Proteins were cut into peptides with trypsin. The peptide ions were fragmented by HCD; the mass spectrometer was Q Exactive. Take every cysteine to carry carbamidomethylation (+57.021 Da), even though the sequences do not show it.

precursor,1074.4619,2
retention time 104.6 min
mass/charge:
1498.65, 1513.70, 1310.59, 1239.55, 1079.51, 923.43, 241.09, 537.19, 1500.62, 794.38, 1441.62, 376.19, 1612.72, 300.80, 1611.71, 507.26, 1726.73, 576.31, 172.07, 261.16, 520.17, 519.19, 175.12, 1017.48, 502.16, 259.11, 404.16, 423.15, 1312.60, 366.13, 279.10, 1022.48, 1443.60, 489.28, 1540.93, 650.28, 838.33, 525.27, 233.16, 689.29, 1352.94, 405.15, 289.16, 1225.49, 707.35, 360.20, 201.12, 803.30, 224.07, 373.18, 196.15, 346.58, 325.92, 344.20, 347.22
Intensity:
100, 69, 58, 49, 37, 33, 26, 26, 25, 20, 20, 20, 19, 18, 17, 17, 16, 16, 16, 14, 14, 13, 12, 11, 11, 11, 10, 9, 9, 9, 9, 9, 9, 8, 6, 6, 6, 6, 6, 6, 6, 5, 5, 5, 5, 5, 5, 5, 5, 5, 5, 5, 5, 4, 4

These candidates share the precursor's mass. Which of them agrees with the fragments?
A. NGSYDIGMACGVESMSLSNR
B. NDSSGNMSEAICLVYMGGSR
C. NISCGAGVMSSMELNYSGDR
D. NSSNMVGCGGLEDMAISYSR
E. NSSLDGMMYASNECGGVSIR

The answer is A.

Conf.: 99%
Peak labels: y14 at 1498.65, y12 at 1310.59, y11 at 1239.55, y10 at 1079.51, y8 at 923.43, b3-H2O at 241.09, b5 at 537.19, y7 at 794.38, y13 at 1441.62, y3 at 376.19, y15 13C at 1612.72, y15 at 1611.71, y16 at 1726.73, y5 at 576.31, b2 at 172.07, b5-NH3 at 520.17, b5-H2O at 519.19, y1 at 175.12, b3 at 259.11, b4-H2O at 404.16, internal-GSYD at 423.15, internal-SYD at 366.13, internal-YD at 279.10, y9 at 1022.48, y4 at 489.28, b6 at 650.28, b8 at 838.33, b7-H2O at 689.29, y2 at 289.16, b12 at 1225.49, y6 at 707.35, internal-SL at 201.12